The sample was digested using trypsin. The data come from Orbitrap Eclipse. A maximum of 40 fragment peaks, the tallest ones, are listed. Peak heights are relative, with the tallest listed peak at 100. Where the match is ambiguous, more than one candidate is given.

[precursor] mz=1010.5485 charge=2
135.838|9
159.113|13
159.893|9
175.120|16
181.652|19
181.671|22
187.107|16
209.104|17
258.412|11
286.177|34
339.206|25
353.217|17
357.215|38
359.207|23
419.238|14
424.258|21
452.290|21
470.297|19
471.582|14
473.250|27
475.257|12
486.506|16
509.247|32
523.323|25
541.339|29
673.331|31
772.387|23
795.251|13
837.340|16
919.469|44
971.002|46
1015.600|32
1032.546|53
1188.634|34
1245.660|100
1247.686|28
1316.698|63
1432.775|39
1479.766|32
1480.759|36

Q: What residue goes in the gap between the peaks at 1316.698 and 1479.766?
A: The residue mass of tyrosine (Y) is 163.063, which matches the gap of 163.068.

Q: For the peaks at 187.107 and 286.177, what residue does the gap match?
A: The gap amounts to 99.070; the matching residue is valine (V) at residue mass 99.068.

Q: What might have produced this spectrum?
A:
* SVVALAYAGGVLFVAENPSR: high

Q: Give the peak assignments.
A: a2 = 159.113 | y1 = 175.120 | b2 = 187.107 | b3 = 286.177 | b4-H2O = 339.206 | b4 = 357.215 | y3 = 359.207 | b5-H2O = 452.290 | b5 = 470.297 | y4 = 473.250 | b6-H2O = 523.323 | b6 = 541.339 | y6 = 673.331 | y7 = 772.387 | y8 = 919.469 | y9 = 1032.546 | y11 = 1188.634 | y12 = 1245.660 | y13 = 1316.698 | y14 = 1479.766 | y14 13C = 1480.759